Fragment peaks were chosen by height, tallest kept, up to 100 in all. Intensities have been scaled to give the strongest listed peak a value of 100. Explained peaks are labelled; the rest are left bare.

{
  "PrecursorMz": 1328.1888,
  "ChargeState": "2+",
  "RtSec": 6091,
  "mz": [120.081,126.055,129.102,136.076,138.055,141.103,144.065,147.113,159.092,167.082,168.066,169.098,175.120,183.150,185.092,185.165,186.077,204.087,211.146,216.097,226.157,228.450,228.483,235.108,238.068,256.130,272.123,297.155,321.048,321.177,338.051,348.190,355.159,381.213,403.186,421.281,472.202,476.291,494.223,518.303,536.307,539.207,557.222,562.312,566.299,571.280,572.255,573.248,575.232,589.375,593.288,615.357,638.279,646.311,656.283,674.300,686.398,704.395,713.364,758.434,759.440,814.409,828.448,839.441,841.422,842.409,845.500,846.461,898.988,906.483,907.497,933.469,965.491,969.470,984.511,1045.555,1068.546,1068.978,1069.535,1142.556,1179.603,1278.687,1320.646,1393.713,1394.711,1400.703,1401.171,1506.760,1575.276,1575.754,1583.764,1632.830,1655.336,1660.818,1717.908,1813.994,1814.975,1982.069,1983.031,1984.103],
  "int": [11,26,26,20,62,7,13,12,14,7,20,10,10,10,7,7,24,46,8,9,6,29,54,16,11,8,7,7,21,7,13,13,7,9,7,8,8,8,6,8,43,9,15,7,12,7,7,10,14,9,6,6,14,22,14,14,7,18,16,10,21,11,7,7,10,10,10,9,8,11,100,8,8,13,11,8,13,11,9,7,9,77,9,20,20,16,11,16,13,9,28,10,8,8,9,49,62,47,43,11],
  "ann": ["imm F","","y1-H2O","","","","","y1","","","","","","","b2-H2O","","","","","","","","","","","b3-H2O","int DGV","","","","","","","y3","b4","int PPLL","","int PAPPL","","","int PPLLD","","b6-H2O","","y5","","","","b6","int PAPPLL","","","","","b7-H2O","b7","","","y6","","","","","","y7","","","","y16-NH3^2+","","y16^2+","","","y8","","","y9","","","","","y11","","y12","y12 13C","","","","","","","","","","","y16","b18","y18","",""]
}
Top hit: TTAEDGVPAPPLLDPIVQQFGQFSK (confidence 0.99)
PTMs: none
Monoisotopic mass: 2654.3592 Da
Mass error: +1.5 ppm
Cleavages seen: 13 of 24
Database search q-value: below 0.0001
Source protein: Death-inducer obliterator 1 (DIDO1, Q9BTC0)
Protein's organism: Homo sapiens
Residues the ladder does not order: T1-E4, D5-G6, P8-A9, P10-L13, P15-I16, G21-Q22, F23-S24

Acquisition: In terms of species, the sample is from Homo sapiens. Sample details: strain: HEK-293T; material: nuclear extract; extract: mNeonGreen-Trap immunoprecipitation. Enzymatic digestion was performed using trypsin. The instrument was Orbitrap Exploris 480, and the fragmentation method was HCD.